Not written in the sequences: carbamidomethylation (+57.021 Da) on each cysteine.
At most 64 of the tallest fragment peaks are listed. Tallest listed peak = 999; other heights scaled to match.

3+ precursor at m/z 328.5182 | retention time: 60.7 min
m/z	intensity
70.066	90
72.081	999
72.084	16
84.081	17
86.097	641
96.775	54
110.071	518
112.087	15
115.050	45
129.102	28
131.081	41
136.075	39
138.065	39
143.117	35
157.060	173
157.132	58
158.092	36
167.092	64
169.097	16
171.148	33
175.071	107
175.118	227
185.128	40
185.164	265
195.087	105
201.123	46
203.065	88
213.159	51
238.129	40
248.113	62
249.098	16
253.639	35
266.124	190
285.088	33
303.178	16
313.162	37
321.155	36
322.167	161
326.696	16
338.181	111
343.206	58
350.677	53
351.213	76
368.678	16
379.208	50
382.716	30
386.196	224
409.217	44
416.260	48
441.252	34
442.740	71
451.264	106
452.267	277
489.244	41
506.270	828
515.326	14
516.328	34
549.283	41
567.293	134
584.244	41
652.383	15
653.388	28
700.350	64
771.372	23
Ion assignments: 175.118 = y1, 338.181 = y2, 409.217 = y3, 506.270 = y4, 253.639 = y4^2, 322.167 = y5^2, 700.350 = y6, 350.677 = y6^2, 386.196 = y7^2, 442.740 = y8^2, 213.159 = b2, 158.092 = y1-NH3, 321.155 = y2-NH3, 489.244 = y4-NH3, 185.164 = a2, 157.132 = internal LA-CO, 167.092 = internal GH-CO, 169.097 = internal PA, 185.128 = internal LA, 195.087 = internal GH, 266.124 = internal AGH, 379.208 = internal LAGH, 70.066 = P immonium, 72.081 = V immonium, 86.097 = L/I immonium, 110.071 = H immonium, 112.087 = R-NH3 immonium, 136.075 = Y immonium
Candidate sequences:
  VLAGHPAYR: 99%
Chemical formula: C45H70N14O11
Error: -2.1 ppm
Share of listed intensity explained: 73%
Cleavages seen: 8 of 8
Observed mass: 982.533 Da
Residues the ladder does not order: none

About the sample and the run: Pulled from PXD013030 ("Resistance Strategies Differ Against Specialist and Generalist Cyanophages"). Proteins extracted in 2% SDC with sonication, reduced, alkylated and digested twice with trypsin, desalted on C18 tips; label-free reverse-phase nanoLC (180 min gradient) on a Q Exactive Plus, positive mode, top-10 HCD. The sample: organism: Synechococcus; treatment: cyanophage infection. Digest: trypsin. How were the ions fragmented? By HCD.